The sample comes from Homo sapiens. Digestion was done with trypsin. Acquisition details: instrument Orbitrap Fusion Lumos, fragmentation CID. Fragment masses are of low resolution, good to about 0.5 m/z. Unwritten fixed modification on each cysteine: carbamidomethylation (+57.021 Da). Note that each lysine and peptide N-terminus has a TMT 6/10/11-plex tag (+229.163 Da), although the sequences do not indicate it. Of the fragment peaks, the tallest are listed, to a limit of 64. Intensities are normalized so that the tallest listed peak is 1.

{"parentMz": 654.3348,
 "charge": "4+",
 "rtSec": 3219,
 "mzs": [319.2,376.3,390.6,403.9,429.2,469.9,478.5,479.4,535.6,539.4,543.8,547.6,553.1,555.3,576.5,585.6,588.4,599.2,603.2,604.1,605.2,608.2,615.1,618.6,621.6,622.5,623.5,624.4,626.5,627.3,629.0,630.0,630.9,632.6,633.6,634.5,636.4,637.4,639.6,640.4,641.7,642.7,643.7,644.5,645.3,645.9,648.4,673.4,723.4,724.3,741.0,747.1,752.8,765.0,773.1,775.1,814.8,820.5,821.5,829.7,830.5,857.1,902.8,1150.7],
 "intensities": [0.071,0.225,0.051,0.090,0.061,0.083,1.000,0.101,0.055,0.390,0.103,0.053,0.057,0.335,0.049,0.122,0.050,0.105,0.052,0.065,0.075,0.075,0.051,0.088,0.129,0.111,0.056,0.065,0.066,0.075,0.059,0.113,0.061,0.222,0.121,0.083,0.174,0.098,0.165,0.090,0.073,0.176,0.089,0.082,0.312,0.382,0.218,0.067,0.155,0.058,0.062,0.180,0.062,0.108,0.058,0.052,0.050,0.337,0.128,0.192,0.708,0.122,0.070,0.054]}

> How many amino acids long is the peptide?
Residue count: 18.

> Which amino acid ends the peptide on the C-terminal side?
K = lysine.

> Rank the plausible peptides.
EAENFHEEDDVDVRPARK
Reliability: very strong

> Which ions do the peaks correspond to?
478.5 -> y6++, 830.5 -> b12++, 820.5 -> b5, 376.3 -> y1, 648.4 -> y14+++, 829.7 -> y12++, 723.4 -> b10++, 821.5 -> b5 13C, 585.6 -> y8++, 765.0 -> y11++, 599.2 -> y13+++ or b8-H2O++, 543.8 -> b7++, 673.4 -> b4, 773.1 -> b11++